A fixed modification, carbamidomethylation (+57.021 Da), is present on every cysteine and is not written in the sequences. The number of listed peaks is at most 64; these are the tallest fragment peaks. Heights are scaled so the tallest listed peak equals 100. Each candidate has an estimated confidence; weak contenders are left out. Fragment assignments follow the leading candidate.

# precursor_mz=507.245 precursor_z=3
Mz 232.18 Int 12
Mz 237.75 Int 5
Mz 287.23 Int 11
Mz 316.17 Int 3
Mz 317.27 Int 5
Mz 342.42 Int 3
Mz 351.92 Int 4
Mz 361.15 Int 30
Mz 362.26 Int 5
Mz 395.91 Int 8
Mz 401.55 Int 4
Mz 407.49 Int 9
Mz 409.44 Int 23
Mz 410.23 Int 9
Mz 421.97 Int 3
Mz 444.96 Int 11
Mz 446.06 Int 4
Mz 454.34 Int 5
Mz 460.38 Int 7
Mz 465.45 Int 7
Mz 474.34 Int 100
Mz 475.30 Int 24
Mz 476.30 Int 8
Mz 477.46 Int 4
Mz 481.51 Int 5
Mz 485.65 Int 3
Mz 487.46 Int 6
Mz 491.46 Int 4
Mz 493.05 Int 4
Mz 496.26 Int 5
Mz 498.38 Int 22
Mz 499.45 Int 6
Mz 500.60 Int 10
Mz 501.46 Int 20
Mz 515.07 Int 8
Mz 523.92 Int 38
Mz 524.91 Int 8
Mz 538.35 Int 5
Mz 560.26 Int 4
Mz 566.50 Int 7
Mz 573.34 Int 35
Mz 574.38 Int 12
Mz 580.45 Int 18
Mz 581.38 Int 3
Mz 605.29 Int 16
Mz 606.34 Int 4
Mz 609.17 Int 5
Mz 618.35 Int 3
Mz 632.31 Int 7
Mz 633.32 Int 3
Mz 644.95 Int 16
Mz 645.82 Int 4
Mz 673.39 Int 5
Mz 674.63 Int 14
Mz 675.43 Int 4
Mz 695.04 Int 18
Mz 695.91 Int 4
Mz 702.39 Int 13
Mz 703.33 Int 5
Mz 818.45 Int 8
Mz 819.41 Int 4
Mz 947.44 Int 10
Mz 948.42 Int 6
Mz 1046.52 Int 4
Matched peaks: 232.18 y2+, 287.23 y5++, 317.27 b3+, 351.92 y6++, 361.15 y3+, 362.26 y3+ isotope, 444.96 y7++, 474.34 y4+, 475.30 y4+ isotope, 501.46 prec-H2O+++, 523.92 b9++, 573.34 y5+, 574.38 y5+ isotope, 580.45 b10++, 632.31 b6+, 633.32 b6+ isotope, 644.95 b11++, 673.39 b12++, 695.04 y12++, 702.39 y6+, 703.33 y6+ isotope, 818.45 b7+, 819.41 b7+ isotope, 947.44 b8+, 948.42 b8+ isotope, 1046.52 b9+
Top candidate: MGKDEAWEVIEGR
How sure: 99%
Chemical formula: C65H102N18O22S
Intensity explained: 62%
Bonds covered: 9 of 12
Protein's organism: Eubacterium limosum
Stretches of unproven order: G2-K3, D4-A6

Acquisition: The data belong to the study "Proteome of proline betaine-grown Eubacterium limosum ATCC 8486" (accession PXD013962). Species sampled: Eubacterium limosum. The study asks which enzymes let the human gut acetogen Eubacterium limosum demethylate proline betaine to N-methyl proline. Cells grown on defined medium with proline betaine were profiled by proteomics, and the proteomes were compared with lactate-grown cells to find the proline betaine:tetrahydrofolate methyltransferase system. The digestion used trypsin. The mass spectrometer used for acquisition was Orbitrap Fusion. The fragment scans are low resolution (about ±0.5 m/z).